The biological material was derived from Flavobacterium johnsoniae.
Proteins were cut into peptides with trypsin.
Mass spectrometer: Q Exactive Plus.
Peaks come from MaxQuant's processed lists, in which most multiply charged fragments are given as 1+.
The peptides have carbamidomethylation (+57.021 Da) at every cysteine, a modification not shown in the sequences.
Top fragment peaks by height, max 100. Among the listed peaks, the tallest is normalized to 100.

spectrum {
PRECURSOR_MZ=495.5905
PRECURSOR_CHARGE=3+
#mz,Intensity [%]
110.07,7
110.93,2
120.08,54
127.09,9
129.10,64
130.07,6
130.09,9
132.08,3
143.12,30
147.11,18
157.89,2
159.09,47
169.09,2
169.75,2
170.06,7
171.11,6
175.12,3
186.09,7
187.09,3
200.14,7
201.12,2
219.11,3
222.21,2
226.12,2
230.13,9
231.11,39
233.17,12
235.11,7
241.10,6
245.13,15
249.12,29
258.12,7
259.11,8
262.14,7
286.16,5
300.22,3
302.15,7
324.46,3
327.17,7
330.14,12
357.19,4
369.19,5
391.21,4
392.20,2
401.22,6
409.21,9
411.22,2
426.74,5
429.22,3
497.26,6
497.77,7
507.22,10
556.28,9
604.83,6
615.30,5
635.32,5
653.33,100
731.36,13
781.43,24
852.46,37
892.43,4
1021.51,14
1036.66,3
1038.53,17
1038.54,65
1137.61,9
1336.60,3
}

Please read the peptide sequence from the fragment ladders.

At charge 3+, a precursor m/z of 495.5905 gives a neutral mass of 1483.750 Da.

y fragments, read from the C-terminus, starting with one water and one proton (19.018):
y1 147.11: +128.09 = K
y2 262.14: +115.03 = D
y3 409.21: +147.07 = F
y4 556.28: +147.07 = F
y5 653.33: +97.05 = P
y6 781.43: +128.10 = K
y7 852.46: +71.03 = A
y8 1038.54: +186.08 = W
y9 1137.61: +99.07 = V
End of the y ladder to MH+: 347.15 = an unassigned stretch

Result: (347.15 Da)VWAKPFFDK, incomplete where a mass is shown.

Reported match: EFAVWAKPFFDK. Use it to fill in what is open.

The gap of 347.15 is EFA, calculated 347.148.
Its calculated mass is 1483.750 Da, and the precursor gives 1483.750.

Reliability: almost certain
Peak labels:
mz,ion
147.11,y1
262.14,y2
409.21,y3
556.28,y4
653.33,y5
327.17,y5^2+
781.43,y6
391.21,y6^2+
852.46,y7
426.74,y7^2+
1038.54,y8
1137.61,y9
604.83,y10^2+
129.10,y1-18
130.09,y1-17
635.32,y5-18
1021.51,y8-17
259.11,b2-18
330.14,b3-18
429.22,b4-18
615.30,b5-18
249.12,a2
143.12,AV-28 internal
171.11,AV internal
200.14,AK internal
219.11,FA internal
230.13,WA-28 internal
245.13,PF internal
258.12,WA internal
286.16,VW internal
357.19,AVW internal
392.20,PFF internal
507.22,PFFD internal
120.08,Imm-F
159.09,Imm-W